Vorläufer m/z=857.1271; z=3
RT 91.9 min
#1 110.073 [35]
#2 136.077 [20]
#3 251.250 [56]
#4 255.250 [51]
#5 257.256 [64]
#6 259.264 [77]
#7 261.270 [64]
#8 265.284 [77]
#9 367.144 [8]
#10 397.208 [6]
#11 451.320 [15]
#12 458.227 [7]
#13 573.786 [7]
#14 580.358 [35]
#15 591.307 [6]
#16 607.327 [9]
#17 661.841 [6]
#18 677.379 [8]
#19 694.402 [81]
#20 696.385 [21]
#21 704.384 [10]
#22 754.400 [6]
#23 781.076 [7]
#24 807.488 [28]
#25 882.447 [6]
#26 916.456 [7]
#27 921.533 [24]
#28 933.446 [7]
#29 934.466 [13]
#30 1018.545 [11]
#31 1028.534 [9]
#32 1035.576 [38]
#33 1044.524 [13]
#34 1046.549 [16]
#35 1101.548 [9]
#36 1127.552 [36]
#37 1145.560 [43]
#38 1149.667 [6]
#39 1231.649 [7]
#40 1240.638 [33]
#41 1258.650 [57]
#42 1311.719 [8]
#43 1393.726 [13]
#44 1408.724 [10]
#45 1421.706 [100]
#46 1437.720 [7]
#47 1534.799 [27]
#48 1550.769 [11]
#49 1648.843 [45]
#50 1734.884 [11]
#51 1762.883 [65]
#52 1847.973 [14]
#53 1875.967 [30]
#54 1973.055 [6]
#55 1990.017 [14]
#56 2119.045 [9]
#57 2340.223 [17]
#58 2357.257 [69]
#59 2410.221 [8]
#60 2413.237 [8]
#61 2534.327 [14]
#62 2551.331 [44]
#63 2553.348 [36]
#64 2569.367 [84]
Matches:
  (+42.01)-AVPETRPNHTIYINNLNEK(+304.21) (confident, 99%)
Elemental formula: C107[13C]7H182N30[15N]2O35; Calculated mass: 2568.3621 Da; Mass error: -1.0 ppm; Intensity explained: 59%; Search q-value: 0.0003; Neutral mass: 2568.359 Da; Residues the ladder does not order: A1-V2, P3-P7, N8-H9
Labelled peaks: 1421.71 (b(12)) | 2569.37 (p) | 694.40 (y(3)) | 2357.26 (y(17)) | 1762.88 (b(15)) | 1258.65 (b(11)) | 1648.84 (b(14)) | 1145.56 (b(10)) | 1035.58 (y(6)) | 1127.55 (b(10)-H2O) | 110.07 (Imm-H) | 580.36 (y(2)) | 1240.64 (b(11)-H2O) | 1875.97 (b(16)) | 807.49 (y(4)) | 1534.80 (b(13)) | 921.53 (y(5)) | 136.08 (Imm-Y) | 2340.22 (y(17)-NH3) | 451.32 (y(1)) | 1990.02 (b(17)) | 1847.97 (a(16)) | 1044.52 (b(9)) | 1393.73 (a(12)) | 1018.55 (y(6)-NH3) | 1734.88 (a(15)) | 704.38 (y(9)-NH3^2) | 2119.05 (b(18)) | 677.38 (y(3)-NH3) | 1311.72 (y(8)) | 397.21 (b(7)^2)

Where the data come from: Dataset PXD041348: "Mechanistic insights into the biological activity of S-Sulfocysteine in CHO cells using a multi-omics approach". Sample source (organism): Cricetulus griseus. Conditions of this sample: run type: fraction series; strain: CHO-K1 GS; material: cells; extract: tryptic peptides, high pH reversed-phase fraction; fraction: fraction 2. The proteins had been digested by trypsin. For these measurements the instrument was timsTOF Pro.